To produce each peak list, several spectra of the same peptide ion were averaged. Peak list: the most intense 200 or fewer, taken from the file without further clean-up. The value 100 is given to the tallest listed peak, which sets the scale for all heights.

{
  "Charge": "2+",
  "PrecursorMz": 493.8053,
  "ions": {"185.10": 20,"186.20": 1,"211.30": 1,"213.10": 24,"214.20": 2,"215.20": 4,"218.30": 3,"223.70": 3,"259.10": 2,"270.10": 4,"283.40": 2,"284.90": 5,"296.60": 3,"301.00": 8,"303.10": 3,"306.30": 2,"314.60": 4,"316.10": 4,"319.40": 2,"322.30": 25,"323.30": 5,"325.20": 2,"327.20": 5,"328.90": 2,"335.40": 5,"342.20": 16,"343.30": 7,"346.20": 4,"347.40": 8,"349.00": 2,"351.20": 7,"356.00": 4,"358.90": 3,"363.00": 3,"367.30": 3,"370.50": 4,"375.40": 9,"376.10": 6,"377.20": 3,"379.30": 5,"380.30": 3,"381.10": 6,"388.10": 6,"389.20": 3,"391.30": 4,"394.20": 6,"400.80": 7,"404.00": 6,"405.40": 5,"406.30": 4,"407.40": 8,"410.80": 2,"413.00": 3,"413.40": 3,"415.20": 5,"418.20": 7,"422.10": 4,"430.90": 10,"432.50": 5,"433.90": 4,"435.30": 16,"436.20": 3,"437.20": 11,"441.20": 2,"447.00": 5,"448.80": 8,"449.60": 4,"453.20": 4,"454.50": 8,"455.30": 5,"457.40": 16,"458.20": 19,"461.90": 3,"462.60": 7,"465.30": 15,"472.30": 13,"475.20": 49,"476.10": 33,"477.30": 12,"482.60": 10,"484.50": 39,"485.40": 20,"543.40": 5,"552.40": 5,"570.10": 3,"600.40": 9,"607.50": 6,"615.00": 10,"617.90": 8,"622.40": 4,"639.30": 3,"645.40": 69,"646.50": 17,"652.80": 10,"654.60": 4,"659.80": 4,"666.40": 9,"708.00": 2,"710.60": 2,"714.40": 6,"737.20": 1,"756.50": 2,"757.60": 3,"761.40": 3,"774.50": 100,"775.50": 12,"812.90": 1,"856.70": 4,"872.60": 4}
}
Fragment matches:
322.30 → y2+ +FR
435.30 → y3+ +L
645.40 → y5+ +PL
774.50 → y6+ +E
437.20 → y7++ +V
213.10 → b2+ +LV
342.20 → b3+ +E
552.40 → b5+ +PL
756.50 → y6-H2O+
185.10 → a2+
484.50 → prec-H2O++
436.20 → y3+ isotope
646.50 → y5+ isotope
775.50 → y6+ isotope
Suggested sequence: LVEPLLFR (confidence 0.95)
Monoisotopic mass: 985.5961 Da
Explained intensity: 39%
Protein: UPF0648 protein C3H5.09c (SPAC3H5.09c, Q6LA55)
Position in protein: 614-621
Species: Schizosaccharomyces pombe

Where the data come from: Sample: Schizosaccharomyces pombe. Spectra were acquired by CID fragmentation. Fragment masses are of low resolution, good to about 0.5 m/z.